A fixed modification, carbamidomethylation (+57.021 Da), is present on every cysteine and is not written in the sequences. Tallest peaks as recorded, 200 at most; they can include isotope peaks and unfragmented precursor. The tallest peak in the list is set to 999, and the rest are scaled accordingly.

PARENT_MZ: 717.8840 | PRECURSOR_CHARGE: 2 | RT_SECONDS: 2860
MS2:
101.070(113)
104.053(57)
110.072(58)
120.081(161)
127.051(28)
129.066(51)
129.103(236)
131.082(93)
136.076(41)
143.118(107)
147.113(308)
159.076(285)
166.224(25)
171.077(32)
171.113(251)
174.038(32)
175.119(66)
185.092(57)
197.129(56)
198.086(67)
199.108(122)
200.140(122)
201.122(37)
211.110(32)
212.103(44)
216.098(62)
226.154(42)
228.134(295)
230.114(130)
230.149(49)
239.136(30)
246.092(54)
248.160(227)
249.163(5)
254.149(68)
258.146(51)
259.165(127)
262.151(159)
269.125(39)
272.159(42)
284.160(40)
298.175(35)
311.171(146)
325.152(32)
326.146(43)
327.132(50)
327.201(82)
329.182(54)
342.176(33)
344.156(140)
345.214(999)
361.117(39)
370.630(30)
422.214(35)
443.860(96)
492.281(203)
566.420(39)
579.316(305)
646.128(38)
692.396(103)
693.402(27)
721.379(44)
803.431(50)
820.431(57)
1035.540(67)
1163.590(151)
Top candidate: TGLGANTQISFPTK (prob. 0.99)
Modifications: none
Formula: C63H103N17O21
Calculated mass: 1433.7514 Da
Mass error: +1.4 ppm
Explained intensity: 75%
Bonds covered: 10 of 13
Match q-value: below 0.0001
From protein: Uncharacterized protein (FUT82_15435, A0A0B7GUU1)
Location: 700-713
Residues the ladder does not order: T1-G2, N6-Q8
What each peak is:
101.070: immonium Q
120.081: immonium F
129.066: GA internal
129.103: y1-H2O
131.082: a2
143.118: GL-CO internal
147.113: y1
159.076: b2
171.113: GL internal
198.086: NT-H2O internal
199.108: PT internal
201.122: IS internal
212.103: TQ-H2O internal
216.098: NT internal
228.134: GLG internal
230.114: TQ internal
230.149: y2-H2O
248.160: y2
249.163: y2 M+1
254.149: b3-H2O
272.159: b3
311.171: b4-H2O
326.146: NTQ-H2O internal
327.201: y3-H2O
329.182: b4
344.156: NTQ internal
345.214: y3
492.281: y4
579.316: y5
692.396: y6
693.402: y6 M+1
803.431: y7-NH3
1035.540: y9
1163.590: y11

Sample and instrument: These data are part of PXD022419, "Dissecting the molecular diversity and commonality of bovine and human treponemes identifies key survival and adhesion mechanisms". The sample: material: cell pellet. The proteins had been digested by trypsin. The instrument used was Q Exactive.